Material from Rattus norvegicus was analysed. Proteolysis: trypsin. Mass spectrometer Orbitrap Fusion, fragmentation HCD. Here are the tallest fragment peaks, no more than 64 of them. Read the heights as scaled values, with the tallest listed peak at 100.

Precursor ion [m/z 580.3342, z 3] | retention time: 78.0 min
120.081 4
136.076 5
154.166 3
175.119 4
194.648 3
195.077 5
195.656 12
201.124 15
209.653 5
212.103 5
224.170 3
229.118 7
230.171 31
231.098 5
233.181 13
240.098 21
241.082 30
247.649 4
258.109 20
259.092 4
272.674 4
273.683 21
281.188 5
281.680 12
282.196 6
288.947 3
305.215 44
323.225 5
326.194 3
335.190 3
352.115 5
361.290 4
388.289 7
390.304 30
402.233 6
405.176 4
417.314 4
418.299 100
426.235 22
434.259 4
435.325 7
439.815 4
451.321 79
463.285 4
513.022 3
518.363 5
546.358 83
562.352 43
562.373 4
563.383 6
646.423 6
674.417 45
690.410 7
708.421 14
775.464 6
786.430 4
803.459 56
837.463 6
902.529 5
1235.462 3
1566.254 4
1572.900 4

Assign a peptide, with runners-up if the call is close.
[TMTpro]-IQQEVEEQK[TMTpro] (0.99)

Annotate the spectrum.
451.321 y(1); 708.421 y(3); 837.463 y(4); 418.299 b(1); 546.358 b(2); 674.417 b(3); 803.459 b(4); 902.529 b(5); 562.352 y(2)-NH3; 281.680 y(2)-NH3^2; 690.410 y(3)-H2O; 786.430 b(4)-NH3; 390.304 a(1); 518.363 a(2); 646.423 a(3); 775.464 a(4); 201.124 internal EV-CO; 229.118 internal EV; 231.098 internal EE-CO; 240.098 internal QE-H2O; 241.082 internal EE-H2O; 258.109 internal QE; 259.092 internal EE; 305.215 tag ion

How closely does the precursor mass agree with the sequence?
The theoretical value, m/z 580.3325, yields a relative error of +2.8 ppm.

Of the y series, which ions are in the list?
y1, y3 and y4.

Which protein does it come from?
IQ calmodulin-binding motif-containing protein 1 (Iqcb1, A0A8I5ZLP5), residues 285 to 293 (not unique: other genes encoding it, 1).

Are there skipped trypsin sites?
None.